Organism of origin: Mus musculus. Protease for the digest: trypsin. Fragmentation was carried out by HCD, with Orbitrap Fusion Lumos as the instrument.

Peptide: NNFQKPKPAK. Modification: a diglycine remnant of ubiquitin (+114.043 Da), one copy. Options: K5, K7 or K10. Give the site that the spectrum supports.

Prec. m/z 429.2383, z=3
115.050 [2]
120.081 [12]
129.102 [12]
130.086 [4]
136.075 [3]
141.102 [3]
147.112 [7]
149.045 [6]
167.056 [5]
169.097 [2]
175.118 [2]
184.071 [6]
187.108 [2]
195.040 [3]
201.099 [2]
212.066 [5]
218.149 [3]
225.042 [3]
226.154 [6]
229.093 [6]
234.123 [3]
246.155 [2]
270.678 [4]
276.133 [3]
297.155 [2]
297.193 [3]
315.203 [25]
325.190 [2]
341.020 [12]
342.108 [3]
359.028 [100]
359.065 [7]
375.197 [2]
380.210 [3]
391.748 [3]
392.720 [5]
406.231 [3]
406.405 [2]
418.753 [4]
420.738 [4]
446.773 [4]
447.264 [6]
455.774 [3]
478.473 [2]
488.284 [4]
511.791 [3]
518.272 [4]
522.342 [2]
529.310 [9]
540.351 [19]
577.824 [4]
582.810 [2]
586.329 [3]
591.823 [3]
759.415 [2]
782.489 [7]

The location is K5: NNFQK(+114.04)PKPAK. There is a fit between y5++ at 270.678 and y5+ at 540.351 and K5, and none between y5++ at 270.678 and y5+ at 540.351 and K7. It is K5, and not K10, that fits y1+ at 147.112, y3+ at 315.203 and y5+ at 540.351.

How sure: high
Peak assignments: [(120.081, "immonium F"), (129.102, "y1-H2O+"), (130.086, "y1-NH3+"), (147.112, "y1+"), (201.099, "a2+"), (212.066, "b2-NH3+"), (218.149, "y2+"), (229.093, "b2+"), (270.678, "y5++"), (297.193, "y3-H2O+"), (315.203, "y3+"), (391.748, "y6++"), (447.264, "y7-NH3++"), (455.774, "y7++"), (518.272, "internal-FQK(+114.04)"), (529.310, "y8++"), (540.351, "y5+"), (577.824, "y9-NH3++"), (586.329, "y9++"), (782.489, "y6+")]